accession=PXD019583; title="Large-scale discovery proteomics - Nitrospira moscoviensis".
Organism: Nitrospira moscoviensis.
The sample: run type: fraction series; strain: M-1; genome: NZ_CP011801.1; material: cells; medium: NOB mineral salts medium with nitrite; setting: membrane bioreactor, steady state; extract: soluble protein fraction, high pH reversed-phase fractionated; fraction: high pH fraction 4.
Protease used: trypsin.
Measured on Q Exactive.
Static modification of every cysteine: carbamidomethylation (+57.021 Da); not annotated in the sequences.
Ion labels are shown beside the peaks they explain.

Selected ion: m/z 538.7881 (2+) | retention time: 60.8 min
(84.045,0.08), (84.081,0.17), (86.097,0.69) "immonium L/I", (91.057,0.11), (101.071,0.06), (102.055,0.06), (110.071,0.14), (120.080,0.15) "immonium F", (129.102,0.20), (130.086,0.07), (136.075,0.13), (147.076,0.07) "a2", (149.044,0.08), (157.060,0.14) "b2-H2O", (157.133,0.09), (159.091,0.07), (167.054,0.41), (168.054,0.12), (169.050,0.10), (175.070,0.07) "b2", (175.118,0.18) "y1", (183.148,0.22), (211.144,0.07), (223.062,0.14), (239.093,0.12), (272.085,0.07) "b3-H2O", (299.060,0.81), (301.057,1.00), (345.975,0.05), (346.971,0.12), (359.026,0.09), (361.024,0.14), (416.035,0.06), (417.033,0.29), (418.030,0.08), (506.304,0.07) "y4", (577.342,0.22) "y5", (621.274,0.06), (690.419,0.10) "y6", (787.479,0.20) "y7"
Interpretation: SSDPIAFALR
Confidence: almost certain
Alternatives: nothing close
Modified residues: none
Explained intensity: 27%
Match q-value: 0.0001
Organism: Nitrospira moscoviensis
Order taken from the database: F7-L9